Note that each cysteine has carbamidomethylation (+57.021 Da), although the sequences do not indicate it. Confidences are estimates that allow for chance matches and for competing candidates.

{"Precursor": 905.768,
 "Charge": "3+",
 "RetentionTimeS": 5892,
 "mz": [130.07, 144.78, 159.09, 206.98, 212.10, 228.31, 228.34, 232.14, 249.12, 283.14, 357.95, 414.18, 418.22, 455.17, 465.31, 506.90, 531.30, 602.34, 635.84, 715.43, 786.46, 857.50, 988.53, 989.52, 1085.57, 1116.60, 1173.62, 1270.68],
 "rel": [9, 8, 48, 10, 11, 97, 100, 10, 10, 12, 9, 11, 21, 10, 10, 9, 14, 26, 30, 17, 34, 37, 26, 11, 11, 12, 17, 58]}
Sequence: LSWWNGNWGADASPGGAMAALALWGR
Posterior probability: 0.90
PTMs: none; Intensity explained: 57%; Cleavages seen: 11 of 25; Neutral mass: 2714.282 Da; Residues the ladder does not order: L1-S13, G16-A17, G25-R26
What each peak is: 159.09 (imm(W)), 212.10 (internal PGG), 232.14 (y2), 283.14 (internal PGGA), 414.18 (internal PGGAM), 418.22 (y3), 531.30 (y4), 602.34 (y5), 635.84 (y13^2+), 715.43 (y6), 786.46 (y7), 857.50 (y8), 988.53 (y9), 1116.60 (y11), 1173.62 (y12), 1270.68 (y13)

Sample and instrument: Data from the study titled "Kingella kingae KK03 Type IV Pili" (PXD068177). The sample comes from Kingella kingae PYKK081. Proteomic identification of proteins in purified type IV pili from wild-type Kingella kingae strain KK03, used to find the minor pilins that make up the pilus. A single pilus preparation was analysed; the rest of the study used genetics, adherence, motility and transformation assays. Pili sheared from plate-grown bacteria, ultracentrifuged and ammonium sulfate precipitated; PreOmics iST in-solution LysC/trypsin digestion; nano UPLC on Orbitrap Exploris 480, data-dependent acquisition; MaxQuant search. Sample conditions: strain: KK03; genotype: wild type; material: purified type IV pili; medium: chocolate agar. Proteolysis was carried out with trypsin. The mass spectrometer was Orbitrap Exploris 480.